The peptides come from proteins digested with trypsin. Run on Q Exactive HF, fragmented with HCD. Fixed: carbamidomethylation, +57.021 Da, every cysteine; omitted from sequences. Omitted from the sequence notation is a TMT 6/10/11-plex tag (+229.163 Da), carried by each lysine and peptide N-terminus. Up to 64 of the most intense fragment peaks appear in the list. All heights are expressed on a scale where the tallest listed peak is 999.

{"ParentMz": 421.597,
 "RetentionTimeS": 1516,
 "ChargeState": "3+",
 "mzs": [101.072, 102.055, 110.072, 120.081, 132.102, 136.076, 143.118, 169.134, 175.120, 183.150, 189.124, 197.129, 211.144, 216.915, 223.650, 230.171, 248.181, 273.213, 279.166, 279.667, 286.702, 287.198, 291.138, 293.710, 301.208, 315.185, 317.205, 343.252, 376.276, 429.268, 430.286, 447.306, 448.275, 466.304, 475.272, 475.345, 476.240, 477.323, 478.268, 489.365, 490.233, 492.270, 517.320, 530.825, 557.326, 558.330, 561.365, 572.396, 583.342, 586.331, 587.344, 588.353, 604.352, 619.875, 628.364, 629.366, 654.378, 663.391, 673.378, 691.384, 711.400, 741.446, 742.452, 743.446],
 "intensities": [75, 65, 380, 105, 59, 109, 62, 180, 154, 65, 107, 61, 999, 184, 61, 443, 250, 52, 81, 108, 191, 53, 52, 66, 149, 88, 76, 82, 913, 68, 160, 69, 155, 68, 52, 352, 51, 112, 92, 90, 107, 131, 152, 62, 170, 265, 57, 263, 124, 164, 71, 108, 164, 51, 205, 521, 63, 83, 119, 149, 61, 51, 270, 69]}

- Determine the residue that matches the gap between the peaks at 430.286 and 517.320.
  The residue matching the gap of 87.034 is serine (S), residue mass 87.032.

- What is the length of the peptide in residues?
  8 residues in total.

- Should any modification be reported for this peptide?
  Negative.

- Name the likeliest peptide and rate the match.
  {"SLSSSPVK": "confident, 99%"}

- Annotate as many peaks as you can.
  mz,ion
230.171,intact tag
286.702,y3^2
317.205,b1
376.276,y1
430.286,b2
475.345,y2
517.320,b3
572.396,y3
604.352,b4
663.391,a5
673.378,b5-18
691.384,b5

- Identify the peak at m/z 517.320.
  Peak at m/z 517.320, assigned b3: the first 3 residues (SLS), charge 1+.